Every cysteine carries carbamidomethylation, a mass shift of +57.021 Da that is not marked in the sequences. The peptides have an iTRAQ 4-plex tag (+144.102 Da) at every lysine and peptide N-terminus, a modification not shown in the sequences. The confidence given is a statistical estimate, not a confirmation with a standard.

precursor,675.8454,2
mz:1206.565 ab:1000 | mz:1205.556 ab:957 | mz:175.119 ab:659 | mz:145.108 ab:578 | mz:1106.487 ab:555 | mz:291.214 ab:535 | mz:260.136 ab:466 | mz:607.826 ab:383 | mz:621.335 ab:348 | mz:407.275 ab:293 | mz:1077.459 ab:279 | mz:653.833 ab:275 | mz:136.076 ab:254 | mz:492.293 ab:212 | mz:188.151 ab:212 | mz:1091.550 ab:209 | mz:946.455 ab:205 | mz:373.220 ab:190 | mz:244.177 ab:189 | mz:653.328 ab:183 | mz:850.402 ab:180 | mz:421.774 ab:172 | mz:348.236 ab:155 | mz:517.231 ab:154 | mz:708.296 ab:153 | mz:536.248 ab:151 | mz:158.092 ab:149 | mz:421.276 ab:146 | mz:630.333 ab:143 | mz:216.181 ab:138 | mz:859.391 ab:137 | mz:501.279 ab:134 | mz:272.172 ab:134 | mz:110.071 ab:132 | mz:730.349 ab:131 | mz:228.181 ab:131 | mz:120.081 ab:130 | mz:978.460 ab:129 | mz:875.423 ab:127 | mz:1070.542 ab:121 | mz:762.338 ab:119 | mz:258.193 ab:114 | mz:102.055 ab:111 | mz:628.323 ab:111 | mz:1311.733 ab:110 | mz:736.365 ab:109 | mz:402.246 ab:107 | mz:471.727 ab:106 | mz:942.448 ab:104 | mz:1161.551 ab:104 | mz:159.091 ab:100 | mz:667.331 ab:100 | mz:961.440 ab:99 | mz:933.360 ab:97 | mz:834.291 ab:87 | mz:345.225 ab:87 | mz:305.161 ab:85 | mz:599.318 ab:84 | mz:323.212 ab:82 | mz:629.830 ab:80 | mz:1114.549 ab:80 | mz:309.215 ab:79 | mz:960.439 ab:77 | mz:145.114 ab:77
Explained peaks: 175.119 -> y1 | 145.108 -> cleaved tag | 260.136 -> b1 | 621.335 -> y5 | 492.293 -> y4 | 1091.550 -> y9 | 373.220 -> b2 | 850.402 -> y7 | 158.092 -> y1-NH3 | 859.391 -> b6 | 501.279 -> b3 | 730.349 -> b5 | 120.081 -> imm F | 978.460 -> y8 | 102.055 -> imm E | 736.365 -> y6 | 667.331 -> precursor-NH3 2+ | 961.440 -> y8-NH3 | 345.225 -> a2 | 305.161 -> y2-NH3
Candidate peptides:
- DLQNDEVAFR, probability 99%
Molecular formula: C55[13C]3H91N16[15N]O20
Theoretical neutral mass: 1349.6697 Da
Share of listed intensity explained: 32%
Backbone bonds with an ion: 7 of 9
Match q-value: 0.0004
Measured neutral mass: 1349.676 Da
Peptide ends: one end was not made by the enzyme
Order taken from the database: V7-F9

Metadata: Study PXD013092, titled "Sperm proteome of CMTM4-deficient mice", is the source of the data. Taxonomy: Mus musculus. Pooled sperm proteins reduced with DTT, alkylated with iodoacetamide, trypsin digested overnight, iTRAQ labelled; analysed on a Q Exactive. Sample details: material: sperm; itraq mix: Cmtm4 knockout and wild type. Digested with trypsin. Instrument: Q Exactive.